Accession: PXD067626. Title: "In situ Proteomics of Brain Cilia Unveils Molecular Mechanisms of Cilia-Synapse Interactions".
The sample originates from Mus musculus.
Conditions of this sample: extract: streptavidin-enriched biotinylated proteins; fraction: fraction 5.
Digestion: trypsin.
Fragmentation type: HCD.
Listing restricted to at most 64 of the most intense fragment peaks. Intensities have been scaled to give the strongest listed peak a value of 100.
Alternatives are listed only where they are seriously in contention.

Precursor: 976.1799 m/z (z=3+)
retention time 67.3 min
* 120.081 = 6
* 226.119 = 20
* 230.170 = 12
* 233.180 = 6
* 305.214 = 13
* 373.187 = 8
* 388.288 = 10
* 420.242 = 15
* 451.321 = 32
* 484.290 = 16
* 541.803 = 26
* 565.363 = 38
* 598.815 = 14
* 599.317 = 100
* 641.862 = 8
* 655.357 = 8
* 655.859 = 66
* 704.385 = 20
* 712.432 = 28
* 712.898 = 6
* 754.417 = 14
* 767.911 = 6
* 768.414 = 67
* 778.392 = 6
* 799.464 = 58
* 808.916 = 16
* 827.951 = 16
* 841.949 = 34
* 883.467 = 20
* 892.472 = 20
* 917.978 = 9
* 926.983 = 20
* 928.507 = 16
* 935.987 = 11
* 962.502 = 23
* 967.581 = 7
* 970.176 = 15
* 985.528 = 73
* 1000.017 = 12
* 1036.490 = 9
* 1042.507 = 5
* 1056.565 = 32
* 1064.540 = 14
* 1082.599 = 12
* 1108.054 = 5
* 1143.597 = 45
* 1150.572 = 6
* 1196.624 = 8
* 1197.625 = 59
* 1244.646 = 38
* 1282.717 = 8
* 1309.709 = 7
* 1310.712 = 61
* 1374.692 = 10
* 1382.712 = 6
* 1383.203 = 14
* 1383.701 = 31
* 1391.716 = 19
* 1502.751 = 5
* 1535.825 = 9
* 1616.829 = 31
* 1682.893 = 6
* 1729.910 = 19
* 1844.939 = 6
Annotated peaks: 451.321 (y1), 565.363 (y2), 712.432 (y3), 799.464 (y4), 928.507 (y5), 985.528 (y6), 1056.565 (y7), 1143.597 (y8), 1244.646 (y9), 1391.716 (y10), 1616.829 (y12), 808.916 (y12 2+), 1729.910 (y13), 1844.939 (y14), 420.242 (b1), 484.290 (b3 2+), 1082.599 (b4), 541.803 (b4 2+), 1197.625 (b5), 599.317 (b5 2+), 1310.712 (b6), 655.859 (b6 2+), 704.385 (b7 2+), 1535.825 (b8), 768.414 (b8 2+), 1682.893 (b9), 841.949 (b9 2+), 892.472 (b10 2+), 935.987 (b11 2+), 1000.017 (b13 2+), 1064.540 (b14 2+), 1108.054 (b15 2+), 1374.692 (y10-NH3), 1502.751 (y11-NH3), 883.467 (b10-H2O 2+), 926.983 (b11-H2O 2+), 962.502 (b12-H2O 2+), 1282.717 (a6), 970.176 (precursor-H2O 3+), 226.119 (internal PQ), 373.187 (internal PQF), 778.392 (internal K[TMTpro]DDD), 120.081 (immonium F), 305.214 (intact tag)
ID: [TMTpro]-DK[TMTpro]DDDLPQFTSAGESFNK[TMTpro]
Confidence: 99%
Modified residues: a TMTpro tag on the N-terminus, a TMTpro tag on K2 and a TMTpro tag on K18 | Elemental formula: C110[13C]21H203N25[15N]6O43 | Protein match: Cytosol aminopeptidase (Lap3, Q9CPY7) | Position in protein: 44-61 | Organism: Mus musculus | Precursor neutral mass: 2925.518 Da